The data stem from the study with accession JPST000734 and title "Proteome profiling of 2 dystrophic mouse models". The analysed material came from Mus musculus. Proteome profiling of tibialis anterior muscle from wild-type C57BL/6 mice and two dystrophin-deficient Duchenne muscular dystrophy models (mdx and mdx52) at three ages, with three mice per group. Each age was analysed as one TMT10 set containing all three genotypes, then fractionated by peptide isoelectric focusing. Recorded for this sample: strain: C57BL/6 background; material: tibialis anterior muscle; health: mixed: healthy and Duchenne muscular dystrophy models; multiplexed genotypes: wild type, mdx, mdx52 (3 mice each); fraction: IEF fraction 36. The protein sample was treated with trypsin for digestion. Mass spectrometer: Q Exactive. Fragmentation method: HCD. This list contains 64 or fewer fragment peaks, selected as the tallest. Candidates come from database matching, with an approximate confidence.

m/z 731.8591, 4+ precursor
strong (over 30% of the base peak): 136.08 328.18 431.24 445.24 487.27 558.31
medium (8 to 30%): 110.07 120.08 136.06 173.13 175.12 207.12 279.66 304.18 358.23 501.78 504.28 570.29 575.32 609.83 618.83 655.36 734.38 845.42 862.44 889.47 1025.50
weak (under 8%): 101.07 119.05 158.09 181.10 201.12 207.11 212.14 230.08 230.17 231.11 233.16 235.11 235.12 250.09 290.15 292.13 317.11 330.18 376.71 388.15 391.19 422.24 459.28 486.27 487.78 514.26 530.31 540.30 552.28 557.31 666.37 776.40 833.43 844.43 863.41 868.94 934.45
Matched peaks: 290.15 -> y2 | 358.23 -> b1 | 487.27 -> b2 | 558.31 -> b3 | 655.36 -> b4 | 889.47 -> b6 | 445.24 -> b6 2+ | 501.78 -> b7 2+ | 575.32 -> b8 2+ | 618.83 -> b9 2+ | 776.40 -> b12 2+ | 833.43 -> b13 2+ | 868.94 -> b14 2+ | 388.15 -> y3-NH3 | 540.30 -> b3-H2O | 609.83 -> b9-H2O 2+ | 666.37 -> b10-H2O 2+ | 459.28 -> a2 | 530.31 -> a3 | 173.13 -> internal SI-CO | 201.12 -> internal SI | 207.11 -> internal FS-CO | 207.12 -> internal PH-CO | 230.08 -> internal DN | 235.11 -> internal FS | 235.12 -> internal PH | 292.13 -> internal YQ | 317.11 -> internal SDN | 486.27 -> internal LTDR | 101.07 -> immonium Q | 110.07 -> immonium H | 120.08 -> immonium F | 136.08 -> immonium Y | 230.17 -> whole tag
Match: (+229.16)-QEAPPHIFSISDNAYQFMLTDRD
Match probability: 99%
Also possible: none
Molecular formula: C127[13C]4H195N32[15N]O41S
Calculated monoisotopic mass: 2923.4013 Da
Precursor error: +2.0 ppm
Matched intensity: 63%
Cleavages seen: 12 of 22
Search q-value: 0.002
Source protein: Myosin, heavy polypeptide 13, skeletal muscle (Myh13, B1AR69)
Protein positions: 149-171
Species: Mus musculus
Measured neutral mass: 2923.407 Da
Residues the ladder does not order: P5-H6, I10-D12, Y15-D21, R22-D23